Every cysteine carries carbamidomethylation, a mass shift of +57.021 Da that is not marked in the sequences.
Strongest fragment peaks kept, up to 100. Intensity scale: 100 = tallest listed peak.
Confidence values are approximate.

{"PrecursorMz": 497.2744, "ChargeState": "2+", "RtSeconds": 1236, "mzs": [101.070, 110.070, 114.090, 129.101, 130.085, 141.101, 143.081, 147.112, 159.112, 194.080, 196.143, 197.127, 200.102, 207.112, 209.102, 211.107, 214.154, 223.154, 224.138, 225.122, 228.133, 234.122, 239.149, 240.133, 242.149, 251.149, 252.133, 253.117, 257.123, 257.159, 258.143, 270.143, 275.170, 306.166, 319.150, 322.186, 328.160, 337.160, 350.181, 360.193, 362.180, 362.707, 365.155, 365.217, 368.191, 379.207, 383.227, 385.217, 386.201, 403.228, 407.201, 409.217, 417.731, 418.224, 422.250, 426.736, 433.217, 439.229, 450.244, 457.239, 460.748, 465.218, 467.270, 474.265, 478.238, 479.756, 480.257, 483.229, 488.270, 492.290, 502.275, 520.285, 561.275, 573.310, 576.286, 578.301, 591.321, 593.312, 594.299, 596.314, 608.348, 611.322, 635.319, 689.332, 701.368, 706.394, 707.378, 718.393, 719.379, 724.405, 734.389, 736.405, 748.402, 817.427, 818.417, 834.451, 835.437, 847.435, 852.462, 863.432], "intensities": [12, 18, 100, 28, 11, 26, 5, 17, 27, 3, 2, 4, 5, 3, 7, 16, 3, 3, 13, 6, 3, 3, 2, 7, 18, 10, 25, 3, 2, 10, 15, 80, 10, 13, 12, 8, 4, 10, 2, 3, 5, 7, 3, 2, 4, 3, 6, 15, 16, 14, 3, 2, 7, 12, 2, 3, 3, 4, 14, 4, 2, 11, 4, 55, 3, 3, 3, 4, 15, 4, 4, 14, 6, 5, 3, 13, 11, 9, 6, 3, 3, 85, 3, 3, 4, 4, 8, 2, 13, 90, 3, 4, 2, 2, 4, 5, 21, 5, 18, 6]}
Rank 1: [+42.0106]-VQIHAQQK
Confidence: 80%
Precursor neutral mass: 992.534 Da
Assigned peaks: y1+ = 147.112, y2+ = 275.170, y3+ = 403.228, y4+ = 474.265, y5+ = 611.322, y5++ = 306.166, y6+ = 724.405, y6++ = 362.707, y7+ = 852.462, y7++ = 426.736, b2+ = 270.143, b3+ = 383.227, b4+ = 520.285, b5+ = 591.321, b6+ = 719.379, b6++ = 360.193, b7+ = 847.435, y1-H2O+ = 129.101, y1-NH3+ = 130.085, y2-H2O+ = 257.159, y2-NH3+ = 258.143, y3-H2O+ = 385.217, y3-NH3+ = 386.201, y4-NH3+ = 457.239, y5-NH3+ = 594.299, y6-NH3+ = 707.378, y7-NH3+ = 835.437, y7-NH3++ = 418.224, b2-H2O+ = 252.133, b2-NH3+ = 253.117, b3-H2O+ = 365.217, b4-H2O+ = 502.275, b5-H2O+ = 573.310, b6-H2O+ = 701.368, a1+ = 114.090, a2+ = 242.149, a4+ = 492.290, p-H2O++ = 488.270, int(AQ) = 200.102, int(HA) = 209.102, int(IH-CO) = 223.154, int(IH) = 251.149, int(QQ) = 257.123, int(IHA) = 322.186, int(AQQ) = 328.160, int(HAQ) = 337.160, int(QIH) = 379.207, int(QIHA) = 450.244, int(HAQQ) = 465.218, Imm-Q = 101.070, Imm-H = 110.070

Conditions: Sample: Flavobacterium johnsoniae UW101. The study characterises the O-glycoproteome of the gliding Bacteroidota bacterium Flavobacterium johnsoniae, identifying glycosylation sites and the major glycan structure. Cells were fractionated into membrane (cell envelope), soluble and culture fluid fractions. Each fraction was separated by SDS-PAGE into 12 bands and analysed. Experimental condition: strain: UW101; material: soluble fraction; extract: SDS-PAGE gel bands, trypsin digest. Digested with trypsin. Measured on Orbitrap Fusion Lumos.